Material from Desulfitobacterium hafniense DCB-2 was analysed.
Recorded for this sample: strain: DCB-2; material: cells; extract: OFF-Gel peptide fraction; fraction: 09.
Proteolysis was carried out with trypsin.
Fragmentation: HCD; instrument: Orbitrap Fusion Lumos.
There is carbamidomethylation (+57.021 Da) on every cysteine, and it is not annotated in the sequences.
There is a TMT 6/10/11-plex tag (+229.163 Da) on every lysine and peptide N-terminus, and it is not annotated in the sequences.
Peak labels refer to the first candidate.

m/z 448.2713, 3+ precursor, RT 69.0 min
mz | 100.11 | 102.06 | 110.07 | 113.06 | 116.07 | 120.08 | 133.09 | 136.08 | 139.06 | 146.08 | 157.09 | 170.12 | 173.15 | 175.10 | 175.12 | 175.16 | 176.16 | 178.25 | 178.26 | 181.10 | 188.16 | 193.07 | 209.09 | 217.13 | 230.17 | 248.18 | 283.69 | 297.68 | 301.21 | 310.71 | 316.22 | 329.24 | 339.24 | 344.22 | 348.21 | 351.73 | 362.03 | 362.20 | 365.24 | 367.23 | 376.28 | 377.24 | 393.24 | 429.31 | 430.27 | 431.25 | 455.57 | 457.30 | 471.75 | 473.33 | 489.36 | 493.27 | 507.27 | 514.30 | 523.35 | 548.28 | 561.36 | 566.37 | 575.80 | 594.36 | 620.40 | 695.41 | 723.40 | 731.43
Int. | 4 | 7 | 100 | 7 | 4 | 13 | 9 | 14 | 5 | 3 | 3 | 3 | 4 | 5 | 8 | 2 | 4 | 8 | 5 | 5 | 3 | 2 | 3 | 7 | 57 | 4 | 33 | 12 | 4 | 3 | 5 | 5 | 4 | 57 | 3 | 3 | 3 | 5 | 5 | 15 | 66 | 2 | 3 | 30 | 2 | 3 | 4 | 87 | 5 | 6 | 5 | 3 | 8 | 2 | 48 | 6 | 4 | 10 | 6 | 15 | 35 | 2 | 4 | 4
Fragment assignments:
immonium H	110.07
b2	457.30
y1	376.28
b1	344.22
intact tag	230.17
y2	523.35
y3	620.40
a2	429.31
b3	594.36
immonium F	120.08
b3²⁺	297.68
a3	566.37
immonium E	102.06
a1	316.22
b4²⁺	362.20
y4-H2O	731.43
b4	723.40
y3²⁺	310.71
a4	695.41
Proposed peptide: NLHEPFK, confident, 99%
Mods: only the fixed ones
Formula: C57[13C]8H101N13[15N]2O15
Theoretical neutral mass: 1341.7811 Da
Error: +8.2 ppm
Matched intensity: 69%
From protein: histidine kinase (Dhaf_3229, B8G1J5)
Location: 250-256
Protein's organism: Desulfitobacterium hafniense